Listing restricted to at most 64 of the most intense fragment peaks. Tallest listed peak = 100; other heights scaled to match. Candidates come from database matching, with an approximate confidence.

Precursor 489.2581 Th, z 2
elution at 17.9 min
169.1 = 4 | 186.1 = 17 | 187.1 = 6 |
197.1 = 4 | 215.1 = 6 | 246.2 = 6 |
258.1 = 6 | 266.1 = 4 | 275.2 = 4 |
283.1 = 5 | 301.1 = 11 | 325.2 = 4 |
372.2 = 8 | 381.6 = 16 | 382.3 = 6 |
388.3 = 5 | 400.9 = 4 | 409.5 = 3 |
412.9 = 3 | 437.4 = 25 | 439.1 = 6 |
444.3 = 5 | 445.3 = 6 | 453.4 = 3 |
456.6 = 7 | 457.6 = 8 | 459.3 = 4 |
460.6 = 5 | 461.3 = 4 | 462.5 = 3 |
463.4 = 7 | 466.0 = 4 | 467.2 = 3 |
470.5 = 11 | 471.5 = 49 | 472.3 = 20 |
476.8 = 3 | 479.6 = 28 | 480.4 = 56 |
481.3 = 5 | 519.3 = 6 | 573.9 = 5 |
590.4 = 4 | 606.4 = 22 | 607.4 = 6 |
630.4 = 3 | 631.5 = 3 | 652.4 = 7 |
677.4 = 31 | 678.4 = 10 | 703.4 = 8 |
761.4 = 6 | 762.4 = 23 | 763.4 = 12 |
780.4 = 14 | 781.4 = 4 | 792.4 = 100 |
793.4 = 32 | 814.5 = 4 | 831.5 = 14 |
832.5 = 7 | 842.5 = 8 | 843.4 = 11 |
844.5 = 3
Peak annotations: {"y2 +QK": 275.2, "y3 +L": 388.3, "y4 +M": 519.3, "y5 +S": 606.4, "y6 +A": 677.4, "y7 +D": 792.4, "b2 +GK": 186.1, "b3 +D": 301.1, "b4 +A": 372.2, "b5 +S": 459.3, "b6 +M": 590.4, "b7 +L": 703.4, "b8 +Q": 831.5, "b2-NH3": 169.1, "b3-H2O": 283.1, "precursor-H2O 2+": 480.4, "y5 isotope": 607.4, "y6 isotope": 678.4, "y7 isotope": 793.4, "b8 isotope": 832.5}
Top candidate: GKDASMLQK
Confidence in the match: secure, 99%
Modifications: none; Chemical formula: C40H72N12O14S; Theoretical neutral mass: 976.5012 Da; Precursor error: +0.5 ppm; Explained intensity: 49%; Cleavages seen: 7 of 8; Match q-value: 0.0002; Protein match: Serine-pyruvate aminotransferase (CD630_09940, Q18AJ4); Position in protein: 30-38; Order not shown by the fragments: G1-K2

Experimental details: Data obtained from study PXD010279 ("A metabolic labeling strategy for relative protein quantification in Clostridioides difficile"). Organism: Clostridioides difficile 630. Experimental condition: strain: 630Δerm; material: cells; extract: cytosolic protein fraction; medium: brain heart infusion (BHI) complex medium; time: late exponential phase; internal standard: 15N-labelled cells grown on 15N-CDCM. The sample was digested using trypsin. Fragmentation was carried out by CID, with LTQ Orbitrap Velos as the instrument. Expect fragment mass errors of up to 0.5 m/z.